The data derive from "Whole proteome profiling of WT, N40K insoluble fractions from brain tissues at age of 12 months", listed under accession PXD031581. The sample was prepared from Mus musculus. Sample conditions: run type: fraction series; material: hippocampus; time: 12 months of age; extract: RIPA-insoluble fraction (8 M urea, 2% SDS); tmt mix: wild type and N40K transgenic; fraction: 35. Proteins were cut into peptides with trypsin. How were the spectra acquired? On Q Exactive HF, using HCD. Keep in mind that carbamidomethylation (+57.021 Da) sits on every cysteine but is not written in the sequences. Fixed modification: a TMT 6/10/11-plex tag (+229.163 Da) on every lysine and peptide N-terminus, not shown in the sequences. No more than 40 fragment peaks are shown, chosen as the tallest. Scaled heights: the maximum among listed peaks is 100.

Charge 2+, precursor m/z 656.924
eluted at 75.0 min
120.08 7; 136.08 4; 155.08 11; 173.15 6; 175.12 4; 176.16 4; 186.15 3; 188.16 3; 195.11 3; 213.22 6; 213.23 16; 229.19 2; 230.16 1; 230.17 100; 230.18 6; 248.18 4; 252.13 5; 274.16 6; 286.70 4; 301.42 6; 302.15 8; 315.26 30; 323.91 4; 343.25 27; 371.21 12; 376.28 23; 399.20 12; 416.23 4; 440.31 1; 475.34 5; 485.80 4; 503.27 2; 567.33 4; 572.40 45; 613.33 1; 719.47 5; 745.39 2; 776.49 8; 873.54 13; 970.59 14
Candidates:
- LPPGFPVK - almost certain
Modifications: only the fixed ones | Theoretical neutral mass: 1311.8320 Da | Cleavages seen: 7 of 7 | Observed mass: 1311.833 Da | Residues whose order the peaks leave open: none
Ions assigned: 120.08 [F immonium], 155.08 [internal-PG], 195.11 [internal-PP], 230.17 [tag ion], 252.13 [internal-PPG], 302.15 [internal-PGF], 315.26 [a1], 343.25 [b1], 376.28 [y1], 399.20 [internal-PPGF], 440.31 [b2], 475.34 [y2], 485.80 [y7²⁺], 572.40 [y3], 719.47 [y4], 776.49 [y5], 873.54 [y6], 970.59 [y7]